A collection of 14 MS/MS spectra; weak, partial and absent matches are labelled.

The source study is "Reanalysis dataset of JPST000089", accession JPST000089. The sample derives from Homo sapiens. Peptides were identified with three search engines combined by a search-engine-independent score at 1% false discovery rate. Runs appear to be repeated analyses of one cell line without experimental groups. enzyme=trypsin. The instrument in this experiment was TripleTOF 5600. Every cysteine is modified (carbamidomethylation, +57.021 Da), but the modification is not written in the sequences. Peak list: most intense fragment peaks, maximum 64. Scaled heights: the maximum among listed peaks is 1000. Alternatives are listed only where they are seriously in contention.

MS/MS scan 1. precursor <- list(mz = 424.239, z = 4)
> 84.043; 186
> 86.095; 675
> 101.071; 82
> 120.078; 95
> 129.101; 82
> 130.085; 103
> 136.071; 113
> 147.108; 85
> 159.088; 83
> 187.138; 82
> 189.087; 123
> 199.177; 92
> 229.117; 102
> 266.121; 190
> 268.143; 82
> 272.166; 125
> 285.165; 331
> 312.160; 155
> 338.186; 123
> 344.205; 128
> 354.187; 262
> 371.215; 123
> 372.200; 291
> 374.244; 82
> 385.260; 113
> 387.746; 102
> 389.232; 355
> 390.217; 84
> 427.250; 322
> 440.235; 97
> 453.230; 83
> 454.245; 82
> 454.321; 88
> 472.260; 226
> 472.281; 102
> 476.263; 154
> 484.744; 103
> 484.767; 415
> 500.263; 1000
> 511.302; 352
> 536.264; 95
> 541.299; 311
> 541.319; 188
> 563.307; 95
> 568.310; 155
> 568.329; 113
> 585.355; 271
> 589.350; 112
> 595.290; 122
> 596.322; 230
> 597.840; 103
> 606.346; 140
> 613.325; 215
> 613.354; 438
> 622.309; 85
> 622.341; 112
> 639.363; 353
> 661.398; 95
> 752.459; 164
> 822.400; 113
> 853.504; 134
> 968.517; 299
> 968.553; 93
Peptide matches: {"RQSQLIDTLQHQVK": 0.99}
Theoretical neutral mass: 1692.9271 Da
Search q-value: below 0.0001
Residues whose order the peaks leave open: R1-Q2, Q12-K14
Identified fragments: 500.26 b4, 86.10 imm L/I, 613.35 b5, 484.77 y8^2, 639.36 y5, 511.30 y4, 285.17 b2, 427.25 y7^2, 541.30 y9^2, 968.52 y8, 372.20 b3, 585.36 a5, 354.19 b3-H2O, 596.32 b5-NH3, 752.46 y6, 853.50 y7, 344.21 a3, 622.34 y5-NH3, 130.09 y1-NH3, 597.84 y10^2, 268.14 b2-NH3, 101.07 imm Q, 374.24 y3

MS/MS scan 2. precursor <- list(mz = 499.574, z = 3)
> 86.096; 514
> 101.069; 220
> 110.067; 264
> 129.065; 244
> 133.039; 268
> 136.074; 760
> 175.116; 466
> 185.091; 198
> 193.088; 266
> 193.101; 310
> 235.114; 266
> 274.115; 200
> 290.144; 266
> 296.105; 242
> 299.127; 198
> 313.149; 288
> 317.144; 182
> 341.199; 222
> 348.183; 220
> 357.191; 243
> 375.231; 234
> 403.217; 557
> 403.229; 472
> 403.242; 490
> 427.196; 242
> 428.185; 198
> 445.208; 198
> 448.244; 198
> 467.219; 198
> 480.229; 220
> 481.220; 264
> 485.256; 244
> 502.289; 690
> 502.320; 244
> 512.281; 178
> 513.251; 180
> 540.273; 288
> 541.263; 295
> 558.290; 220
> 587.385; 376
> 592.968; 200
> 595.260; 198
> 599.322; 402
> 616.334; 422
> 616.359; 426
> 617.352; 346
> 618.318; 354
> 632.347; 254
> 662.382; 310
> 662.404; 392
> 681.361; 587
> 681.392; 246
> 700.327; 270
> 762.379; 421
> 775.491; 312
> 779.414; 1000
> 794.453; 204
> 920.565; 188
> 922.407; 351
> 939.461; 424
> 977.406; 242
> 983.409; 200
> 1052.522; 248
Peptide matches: {"GATTNICYNVLDR": 0.99}
Theoretical neutral mass: 1495.7089 Da
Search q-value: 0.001
Residues whose order the peaks leave open: G1-A2, T3-N5
Identified fragments: 779.41 y6, 136.07 imm Y, 502.29 y4, 86.10 imm L/I, 403.23 y3, 175.12 y1, 616.33 y5, 762.38 y6-NH3, 599.32 y5-NH3, 922.41 y7-NH3, 541.26 b6-NH3, 313.15 b4-H2O, 540.27 b6-H2O, 290.14 y2, 1052.52 y8, 129.07 b2, 977.41 b9-H2O, 427.20 b5-H2O, 558.29 b6, 428.19 b5-NH3, 445.21 b5, 317.14 internal-TTN

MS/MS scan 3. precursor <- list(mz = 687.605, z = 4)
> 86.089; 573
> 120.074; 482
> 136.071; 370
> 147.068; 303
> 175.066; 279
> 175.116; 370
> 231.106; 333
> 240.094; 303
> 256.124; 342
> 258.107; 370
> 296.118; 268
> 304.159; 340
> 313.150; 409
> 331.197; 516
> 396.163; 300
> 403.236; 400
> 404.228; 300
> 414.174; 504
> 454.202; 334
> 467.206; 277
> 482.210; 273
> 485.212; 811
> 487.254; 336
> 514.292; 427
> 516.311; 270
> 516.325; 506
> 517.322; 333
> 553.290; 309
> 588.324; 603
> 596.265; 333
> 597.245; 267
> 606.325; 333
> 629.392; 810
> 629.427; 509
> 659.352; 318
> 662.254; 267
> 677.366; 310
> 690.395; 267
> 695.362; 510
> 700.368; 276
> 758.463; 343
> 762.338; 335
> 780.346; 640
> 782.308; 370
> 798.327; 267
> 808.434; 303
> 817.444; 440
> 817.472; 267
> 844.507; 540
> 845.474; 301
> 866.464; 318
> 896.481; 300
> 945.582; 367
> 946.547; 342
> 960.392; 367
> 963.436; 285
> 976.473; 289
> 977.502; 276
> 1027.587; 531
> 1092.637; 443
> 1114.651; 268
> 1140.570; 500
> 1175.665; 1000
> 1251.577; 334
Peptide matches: {"QPSWDPSPVSSTVPAPSPLSAAAVSPSK": 0.90}
Theoretical neutral mass: 2746.3814 Da
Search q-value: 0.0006
Residues whose order the peaks leave open: Q1-S3, W4-S7, P8-A15, P16-S17, P18-L19, S20-A22, A23-S25, P26-K28
Identified fragments: 780.35 b7-H2O, 588.32 y6, 1027.59 y11, 331.20 y3, 817.44 y9, 514.29 y11^2, 313.15 b3, 1251.58 b12-H2O, 606.33 y13^2, 482.21 b4-NH3, 798.33 b7

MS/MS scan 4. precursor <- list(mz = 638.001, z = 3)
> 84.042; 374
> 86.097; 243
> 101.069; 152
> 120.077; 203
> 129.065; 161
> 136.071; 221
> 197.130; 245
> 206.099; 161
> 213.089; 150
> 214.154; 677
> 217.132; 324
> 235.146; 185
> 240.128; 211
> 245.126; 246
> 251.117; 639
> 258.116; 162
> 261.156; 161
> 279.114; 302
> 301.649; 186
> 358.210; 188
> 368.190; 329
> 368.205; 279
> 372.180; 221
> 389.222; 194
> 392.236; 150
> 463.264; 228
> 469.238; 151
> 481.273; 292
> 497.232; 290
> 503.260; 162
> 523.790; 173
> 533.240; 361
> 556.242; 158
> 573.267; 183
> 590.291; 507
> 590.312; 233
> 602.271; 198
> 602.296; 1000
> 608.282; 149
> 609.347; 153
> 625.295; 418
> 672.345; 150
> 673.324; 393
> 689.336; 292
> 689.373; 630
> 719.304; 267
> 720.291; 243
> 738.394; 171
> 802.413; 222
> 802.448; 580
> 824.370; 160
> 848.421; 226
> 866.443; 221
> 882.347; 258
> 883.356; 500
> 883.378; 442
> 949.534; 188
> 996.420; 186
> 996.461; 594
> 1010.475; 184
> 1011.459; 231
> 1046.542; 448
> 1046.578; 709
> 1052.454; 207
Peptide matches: {"QIPAAQEQPFIVSNQNK": 0.99}
Theoretical neutral mass: 1910.9850 Da
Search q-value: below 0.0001
Residues whose order the peaks leave open: Q1-A5, N16-K17
Identified fragments: 1046.58 y9, 214.15 a2, 689.37 y6, 802.45 y7, 590.29 y5, 625.30 internal-PAAQEQ, 481.27 b5, 86.10 imm L/I, 463.26 b5-H2O, 848.42 b8-H2O, 866.44 b8, 389.22 y3, 949.53 y8, 573.27 y5-NH3, 523.79 y9^2, 738.39 b7, 503.26 y4, 261.16 y2, 609.35 b6, 101.07 a1, 392.24 b4-H2O, 672.35 y6-NH3

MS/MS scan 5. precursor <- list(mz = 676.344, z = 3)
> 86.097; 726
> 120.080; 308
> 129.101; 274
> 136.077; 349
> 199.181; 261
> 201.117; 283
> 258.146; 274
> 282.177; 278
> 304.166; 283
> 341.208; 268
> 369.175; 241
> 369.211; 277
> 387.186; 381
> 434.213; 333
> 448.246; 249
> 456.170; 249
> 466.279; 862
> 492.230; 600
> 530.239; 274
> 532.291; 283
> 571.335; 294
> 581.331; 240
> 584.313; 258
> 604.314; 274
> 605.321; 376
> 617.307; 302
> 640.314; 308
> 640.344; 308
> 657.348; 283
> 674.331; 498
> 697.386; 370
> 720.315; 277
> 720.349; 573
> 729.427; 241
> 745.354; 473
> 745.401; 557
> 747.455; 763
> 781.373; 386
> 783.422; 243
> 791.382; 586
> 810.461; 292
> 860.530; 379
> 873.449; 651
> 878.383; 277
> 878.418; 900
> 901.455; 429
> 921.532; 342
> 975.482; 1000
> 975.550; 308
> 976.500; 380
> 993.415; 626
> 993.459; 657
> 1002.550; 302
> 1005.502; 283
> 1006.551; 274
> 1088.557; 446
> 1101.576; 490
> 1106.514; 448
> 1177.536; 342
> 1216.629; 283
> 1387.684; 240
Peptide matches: {"SSPPSIAPLALDSADLSEEK": 0.90}
Theoretical neutral mass: 2026.0106 Da
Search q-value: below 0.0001
Residues whose order the peaks leave open: S1-P4, S5-A7, P8-L9, L11-D12, S17-K20
Identified fragments: 878.42 y8, 86.10 imm L/I, 492.23 y4, 791.38 y7, 720.35 y6, 1106.51 y10, 387.19 y3-H2O, 605.32 y5, 1177.54 y11, 369.21 internal-PSIA, 129.10 y1-H2O, 258.15 y2-H2O, 369.18 b4, 1387.68 y13

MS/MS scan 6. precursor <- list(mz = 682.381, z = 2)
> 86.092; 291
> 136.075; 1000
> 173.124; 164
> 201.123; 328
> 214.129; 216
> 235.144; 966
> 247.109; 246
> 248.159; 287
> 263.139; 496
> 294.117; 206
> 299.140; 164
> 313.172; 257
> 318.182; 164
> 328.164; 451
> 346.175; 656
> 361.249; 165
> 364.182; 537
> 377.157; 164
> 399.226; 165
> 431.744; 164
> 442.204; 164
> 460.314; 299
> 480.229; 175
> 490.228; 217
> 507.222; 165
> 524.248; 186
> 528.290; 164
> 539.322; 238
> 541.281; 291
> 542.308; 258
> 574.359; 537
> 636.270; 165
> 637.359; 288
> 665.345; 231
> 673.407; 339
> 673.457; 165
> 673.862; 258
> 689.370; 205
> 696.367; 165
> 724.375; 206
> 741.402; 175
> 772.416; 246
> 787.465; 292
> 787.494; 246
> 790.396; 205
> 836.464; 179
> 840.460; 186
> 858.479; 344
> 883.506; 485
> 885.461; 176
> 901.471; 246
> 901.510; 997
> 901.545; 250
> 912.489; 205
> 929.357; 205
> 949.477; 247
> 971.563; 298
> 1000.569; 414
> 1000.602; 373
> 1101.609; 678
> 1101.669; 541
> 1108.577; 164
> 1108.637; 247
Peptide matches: {"VYTVNNVNVITK": 0.99}
Theoretical neutral mass: 1362.7507 Da
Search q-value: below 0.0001
Residues whose order the peaks leave open: V1-Y2, N6-V7, T11-K12
Identified fragments: 136.08 imm Y, 901.51 y8, 235.14 a2, 1101.61 y10, 346.18 b3-H2O, 364.18 b3, 574.36 y5, 263.14 b2, 883.51 y8-H2O, 1000.57 y9, 201.12 internal-TV, 460.31 y4, 787.47 y7, 248.16 y2, 673.86 precursor-NH3^2, 542.31 y10-H2O^2, 790.40 b7, 361.25 y3, 442.20 internal-NNVN

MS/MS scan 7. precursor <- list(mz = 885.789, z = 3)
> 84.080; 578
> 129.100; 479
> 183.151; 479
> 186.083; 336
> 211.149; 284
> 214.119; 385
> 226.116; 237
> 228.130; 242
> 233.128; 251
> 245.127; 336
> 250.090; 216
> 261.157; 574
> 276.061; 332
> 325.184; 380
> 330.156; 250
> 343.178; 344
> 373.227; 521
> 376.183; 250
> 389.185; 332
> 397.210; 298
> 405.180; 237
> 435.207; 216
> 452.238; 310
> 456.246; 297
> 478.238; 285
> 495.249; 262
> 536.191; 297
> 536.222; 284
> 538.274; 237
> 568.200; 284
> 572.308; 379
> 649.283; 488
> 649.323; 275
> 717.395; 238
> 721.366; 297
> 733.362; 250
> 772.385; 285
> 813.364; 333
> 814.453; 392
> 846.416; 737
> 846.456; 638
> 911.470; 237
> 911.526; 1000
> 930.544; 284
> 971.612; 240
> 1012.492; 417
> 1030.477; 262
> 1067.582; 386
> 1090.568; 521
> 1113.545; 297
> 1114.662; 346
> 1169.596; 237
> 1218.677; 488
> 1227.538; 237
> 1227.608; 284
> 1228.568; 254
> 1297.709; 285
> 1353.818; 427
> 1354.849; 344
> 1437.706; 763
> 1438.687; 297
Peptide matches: {"KVNIDFEPFKPINTSLYLCDNK": 0.90}
Theoretical neutral mass: 2654.3414 Da
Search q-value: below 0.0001
Residues whose order the peaks leave open: K1-F6, P8-F9, P11-N13, S15-L18, N21-K22
Identified fragments: 1437.71 y12, 846.46 b7, 261.16 y2, 1090.57 b9, 1218.68 b10, 1012.49 y8, 325.18 b3-NH3, 1113.55 y9, 1297.71 b11-H2O, 211.15 b2-NH3, 536.22 y4, 376.18 y3, 717.40 b6

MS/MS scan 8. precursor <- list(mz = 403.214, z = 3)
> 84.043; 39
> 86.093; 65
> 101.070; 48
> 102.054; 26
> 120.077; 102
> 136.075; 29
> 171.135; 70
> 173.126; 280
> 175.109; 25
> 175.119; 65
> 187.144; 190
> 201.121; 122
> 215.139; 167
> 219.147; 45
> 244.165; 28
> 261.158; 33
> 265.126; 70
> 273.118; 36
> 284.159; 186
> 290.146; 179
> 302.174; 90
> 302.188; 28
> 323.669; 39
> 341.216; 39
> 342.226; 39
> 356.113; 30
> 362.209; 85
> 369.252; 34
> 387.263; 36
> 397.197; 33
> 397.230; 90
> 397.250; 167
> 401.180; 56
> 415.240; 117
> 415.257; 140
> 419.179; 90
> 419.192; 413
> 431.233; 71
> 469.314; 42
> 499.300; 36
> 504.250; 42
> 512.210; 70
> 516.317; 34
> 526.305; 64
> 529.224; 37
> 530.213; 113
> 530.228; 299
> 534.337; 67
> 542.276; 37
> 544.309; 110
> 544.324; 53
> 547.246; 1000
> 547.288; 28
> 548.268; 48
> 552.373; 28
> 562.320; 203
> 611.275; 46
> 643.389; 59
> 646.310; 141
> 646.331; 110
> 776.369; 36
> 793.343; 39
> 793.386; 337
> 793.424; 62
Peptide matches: {"SITLFVQEDR": 0.99}
Theoretical neutral mass: 1206.6245 Da
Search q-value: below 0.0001
Residues whose order the peaks leave open: S1-I2
Identified fragments: 547.25 y4, 419.19 y3, 793.39 y6, 530.23 y4-NH3, 173.13 a2, 562.32 b5, 187.14 internal-IT-CO, 284.16 b3-H2O, 290.15 y2, 215.14 internal-IT, 397.25 b4-H2O, 646.31 y5, 415.26 b4, 201.12 b2, 544.31 b5-H2O, 302.17 b3, 362.21 internal-TLF, 265.13 y4-H2O^2, 175.12 y1, 86.09 imm L/I, 643.39 b6-H2O, 401.18 y3-H2O, 101.07 imm Q, 273.12 y2-NH3, 387.26 a4, 776.37 y6-NH3, 261.16 internal-LF, 397.20 y6^2, 102.05 imm E

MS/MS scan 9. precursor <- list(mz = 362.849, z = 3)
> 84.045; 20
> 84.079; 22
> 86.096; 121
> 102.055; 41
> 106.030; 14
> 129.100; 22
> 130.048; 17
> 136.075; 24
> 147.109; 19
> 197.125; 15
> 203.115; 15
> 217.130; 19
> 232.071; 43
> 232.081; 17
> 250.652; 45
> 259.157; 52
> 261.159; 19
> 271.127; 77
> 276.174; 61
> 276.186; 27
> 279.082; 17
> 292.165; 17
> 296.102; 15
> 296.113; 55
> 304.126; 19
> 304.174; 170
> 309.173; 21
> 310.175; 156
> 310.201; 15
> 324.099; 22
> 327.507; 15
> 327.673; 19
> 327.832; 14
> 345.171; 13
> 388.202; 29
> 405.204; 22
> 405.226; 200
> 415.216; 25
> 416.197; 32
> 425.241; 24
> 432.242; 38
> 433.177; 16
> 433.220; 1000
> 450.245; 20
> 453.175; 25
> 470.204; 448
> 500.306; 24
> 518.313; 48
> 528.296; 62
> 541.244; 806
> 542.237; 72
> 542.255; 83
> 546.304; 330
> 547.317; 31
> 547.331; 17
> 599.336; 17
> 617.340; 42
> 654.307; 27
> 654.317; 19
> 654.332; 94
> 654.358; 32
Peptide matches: {"RFEIACYK": 0.99}
Theoretical neutral mass: 1085.5328 Da
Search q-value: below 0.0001
Residues whose order the peaks leave open: R1-F2, Y7-K8
Identified fragments: 433.22 b3, 541.24 y4, 470.20 y3, 546.30 b4, 405.23 a3, 304.17 b2, 310.18 y2, 86.10 imm L/I, 654.33 y5, 271.13 y4^2, 528.30 b4-H2O, 617.34 b5, 102.06 imm E, 416.20 b3-NH3, 276.19 a2, 415.22 b3-H2O, 453.18 y3-NH3, 136.08 imm Y, 324.10 internal-CY, 309.17 b5^2, 84.05 imm E-H2O, 327.67 y5^2, 292.17 y2-H2O, 599.34 b5-H2O

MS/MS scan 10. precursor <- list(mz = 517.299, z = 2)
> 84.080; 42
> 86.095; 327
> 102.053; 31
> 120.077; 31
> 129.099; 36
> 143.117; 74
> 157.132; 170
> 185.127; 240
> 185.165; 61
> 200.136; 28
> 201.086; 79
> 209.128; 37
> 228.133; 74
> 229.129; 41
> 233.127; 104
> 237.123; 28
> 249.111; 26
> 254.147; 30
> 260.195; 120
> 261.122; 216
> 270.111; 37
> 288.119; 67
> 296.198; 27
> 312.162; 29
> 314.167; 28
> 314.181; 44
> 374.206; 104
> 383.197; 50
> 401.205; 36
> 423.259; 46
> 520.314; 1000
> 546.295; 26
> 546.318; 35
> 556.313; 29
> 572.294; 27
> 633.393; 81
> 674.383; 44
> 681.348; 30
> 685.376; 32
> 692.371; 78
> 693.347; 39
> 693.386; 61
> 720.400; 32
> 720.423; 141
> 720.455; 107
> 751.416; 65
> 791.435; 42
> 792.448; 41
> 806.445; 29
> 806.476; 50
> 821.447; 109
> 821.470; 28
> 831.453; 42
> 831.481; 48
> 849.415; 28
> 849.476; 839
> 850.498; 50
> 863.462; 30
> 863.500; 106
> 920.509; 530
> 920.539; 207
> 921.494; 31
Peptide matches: {"IAESIPYLK": 0.99}
Theoretical neutral mass: 1032.5855 Da
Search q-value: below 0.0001
Residues whose order the peaks leave open: L8-K9
Identified fragments: 520.31 y4, 849.48 y7, 920.51 y8, 86.10 imm L/I, 185.13 b2, 261.12 internal-PY, 157.13 a2, 720.42 y6, 260.20 y2, 374.21 internal-IPY, 233.13 internal-PY-CO, 633.39 y5, 201.09 internal-AE, 288.12 internal-AES, 383.20 b4-H2O, 423.26 y3, 84.08 imm K-NH3, 831.45 y7-H2O, 401.21 b4, 102.05 imm E, 314.17 b3

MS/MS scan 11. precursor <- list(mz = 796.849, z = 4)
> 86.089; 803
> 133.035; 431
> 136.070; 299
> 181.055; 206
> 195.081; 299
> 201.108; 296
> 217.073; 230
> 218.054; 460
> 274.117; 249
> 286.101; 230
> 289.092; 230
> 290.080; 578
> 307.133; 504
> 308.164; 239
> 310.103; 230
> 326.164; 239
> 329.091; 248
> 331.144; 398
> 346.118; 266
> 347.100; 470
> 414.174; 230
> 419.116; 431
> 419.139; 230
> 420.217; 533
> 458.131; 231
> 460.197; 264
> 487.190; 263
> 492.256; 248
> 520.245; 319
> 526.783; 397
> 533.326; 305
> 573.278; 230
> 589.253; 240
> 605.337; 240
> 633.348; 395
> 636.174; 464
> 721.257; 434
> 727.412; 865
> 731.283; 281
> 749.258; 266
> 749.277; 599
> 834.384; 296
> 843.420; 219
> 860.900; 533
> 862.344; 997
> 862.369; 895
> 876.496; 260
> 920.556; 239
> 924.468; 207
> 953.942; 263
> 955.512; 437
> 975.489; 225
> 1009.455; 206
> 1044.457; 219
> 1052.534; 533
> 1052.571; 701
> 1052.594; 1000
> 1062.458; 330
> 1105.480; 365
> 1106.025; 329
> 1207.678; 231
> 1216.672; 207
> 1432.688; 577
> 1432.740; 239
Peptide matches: {"CEECGLLLSSEGECQGCYPLDGHILCK": 0.90}
Theoretical neutral mass: 3183.3440 Da
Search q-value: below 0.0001
Residues whose order the peaks leave open: C1-E2, C4-G5, S10-E13, C14-Q15, G16-Y18, L20-K27
Identified fragments: 862.34 b7, 1052.57 y9, 290.08 b2, 1432.69 y12, 860.90 y14^2, 347.10 internal-ECG, 636.17 b5, 955.51 y8, 419.12 b3, 331.14 internal-CGL, 526.78 y9^2, 1105.48 y19^2, 1062.46 b9, 346.12 internal-CQG, 749.26 b6, 329.09 internal-ECG-H2O, 1044.46 b9-H2O

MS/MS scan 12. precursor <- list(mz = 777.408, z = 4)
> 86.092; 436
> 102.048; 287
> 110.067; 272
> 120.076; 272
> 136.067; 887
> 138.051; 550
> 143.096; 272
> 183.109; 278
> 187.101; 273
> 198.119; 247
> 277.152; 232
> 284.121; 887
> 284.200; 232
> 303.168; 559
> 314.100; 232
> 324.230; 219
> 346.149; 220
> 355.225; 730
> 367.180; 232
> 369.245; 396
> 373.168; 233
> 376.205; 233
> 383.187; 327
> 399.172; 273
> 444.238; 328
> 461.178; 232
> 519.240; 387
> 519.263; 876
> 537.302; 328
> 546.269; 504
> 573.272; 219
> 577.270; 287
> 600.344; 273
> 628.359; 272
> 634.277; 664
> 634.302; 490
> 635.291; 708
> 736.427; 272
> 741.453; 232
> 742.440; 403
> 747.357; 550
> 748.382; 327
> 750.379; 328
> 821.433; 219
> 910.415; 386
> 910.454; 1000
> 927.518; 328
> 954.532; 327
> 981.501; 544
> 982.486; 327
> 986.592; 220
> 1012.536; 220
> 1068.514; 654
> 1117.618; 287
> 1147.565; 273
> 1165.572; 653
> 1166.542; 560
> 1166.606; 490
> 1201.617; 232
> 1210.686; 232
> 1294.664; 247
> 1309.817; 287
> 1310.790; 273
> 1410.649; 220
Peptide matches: {"VALALCLGKPADVYLIDEPSAYLDSEQR": 0.90}
Theoretical neutral mass: 3105.5693 Da
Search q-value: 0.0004
Residues whose order the peaks leave open: V1-L3, A4-C6, L7-P19, S20-A21, S25-R28
Identified fragments: 634.28 y5, 1068.51 y9, 747.36 y6, 910.42 y7, 628.36 b6, 1294.66 b24^2, 284.20 b3

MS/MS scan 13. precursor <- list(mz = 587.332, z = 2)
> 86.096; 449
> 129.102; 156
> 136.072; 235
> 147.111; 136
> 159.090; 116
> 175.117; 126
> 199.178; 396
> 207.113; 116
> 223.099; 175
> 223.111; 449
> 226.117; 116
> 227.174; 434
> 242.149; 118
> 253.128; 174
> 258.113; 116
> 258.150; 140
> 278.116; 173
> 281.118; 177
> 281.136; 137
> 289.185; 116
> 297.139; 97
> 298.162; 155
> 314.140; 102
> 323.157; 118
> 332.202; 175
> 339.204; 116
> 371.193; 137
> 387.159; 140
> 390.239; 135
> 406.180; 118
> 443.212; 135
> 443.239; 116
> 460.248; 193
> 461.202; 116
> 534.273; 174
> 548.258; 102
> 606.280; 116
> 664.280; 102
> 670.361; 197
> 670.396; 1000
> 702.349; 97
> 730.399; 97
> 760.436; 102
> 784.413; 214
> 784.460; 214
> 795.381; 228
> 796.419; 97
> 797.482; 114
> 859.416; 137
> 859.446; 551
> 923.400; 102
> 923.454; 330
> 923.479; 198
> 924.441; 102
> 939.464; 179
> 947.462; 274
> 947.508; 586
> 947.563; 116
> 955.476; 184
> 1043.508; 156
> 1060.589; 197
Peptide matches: {"ILYNPLQGQK": 0.80}
Identified fragments: 670.40 y6, 947.51 y8, 86.10 imm L/I, 227.17 b2, 199.18 a2, 1060.59 y9, 460.25 y4, 129.10 y1-H2O, 147.11 y1, 390.24 b3, 339.20 internal-PLQ

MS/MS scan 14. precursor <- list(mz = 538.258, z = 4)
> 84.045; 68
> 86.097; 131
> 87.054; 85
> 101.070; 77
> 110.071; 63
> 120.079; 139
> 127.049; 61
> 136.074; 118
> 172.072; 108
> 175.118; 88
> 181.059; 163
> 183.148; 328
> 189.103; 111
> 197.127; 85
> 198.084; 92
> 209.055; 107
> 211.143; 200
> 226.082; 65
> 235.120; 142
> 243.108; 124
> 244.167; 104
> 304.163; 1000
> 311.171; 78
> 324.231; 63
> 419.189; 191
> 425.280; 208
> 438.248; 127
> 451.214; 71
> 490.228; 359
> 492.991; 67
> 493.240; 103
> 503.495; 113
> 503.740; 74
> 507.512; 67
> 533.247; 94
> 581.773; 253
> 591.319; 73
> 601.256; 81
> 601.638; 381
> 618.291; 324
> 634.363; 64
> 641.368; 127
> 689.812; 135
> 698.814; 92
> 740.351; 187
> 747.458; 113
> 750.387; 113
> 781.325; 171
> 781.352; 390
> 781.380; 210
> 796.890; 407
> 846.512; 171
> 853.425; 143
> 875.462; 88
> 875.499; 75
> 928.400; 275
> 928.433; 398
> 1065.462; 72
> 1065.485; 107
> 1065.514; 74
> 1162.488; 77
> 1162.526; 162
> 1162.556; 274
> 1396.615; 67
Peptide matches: unidentified